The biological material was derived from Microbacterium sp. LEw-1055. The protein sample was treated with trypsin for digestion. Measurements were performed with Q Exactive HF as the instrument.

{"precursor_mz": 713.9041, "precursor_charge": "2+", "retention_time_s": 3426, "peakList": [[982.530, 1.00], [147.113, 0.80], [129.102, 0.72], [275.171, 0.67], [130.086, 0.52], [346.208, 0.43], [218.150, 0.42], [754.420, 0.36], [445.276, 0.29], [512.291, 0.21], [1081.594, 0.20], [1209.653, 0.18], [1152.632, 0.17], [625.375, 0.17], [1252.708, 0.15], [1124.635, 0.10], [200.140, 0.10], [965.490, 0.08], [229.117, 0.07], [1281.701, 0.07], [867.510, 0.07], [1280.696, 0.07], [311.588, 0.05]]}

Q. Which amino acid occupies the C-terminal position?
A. K, lysine.

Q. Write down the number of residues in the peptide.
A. It contains 14 residues.

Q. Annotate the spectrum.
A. 129.102: y1-H2O, 130.086: y1-NH3, 147.113: y1, 200.140: y2-H2O, 218.150: y2, 229.117: int. LD, 275.171: y3, 346.208: y4, 445.276: y5, 512.291: b5, 625.375: b6, 754.420: b7, 867.510: b8, 965.490: b9-NH3, 982.530: b9, 1081.594: b10, 1124.635: a11, 1152.632: b11, 1209.653: b12, 1280.696: b13, 1281.701: b13 13C

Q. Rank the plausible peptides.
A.
1. RANAVLELDVAGAK (99%)

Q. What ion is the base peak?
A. m/z 982.530, ion b9, the first 9 residues (RANAVLELD), charge 1+.

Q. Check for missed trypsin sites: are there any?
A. 1 missed, following R1.

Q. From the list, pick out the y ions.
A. y1, y2, y3, y4 and y5.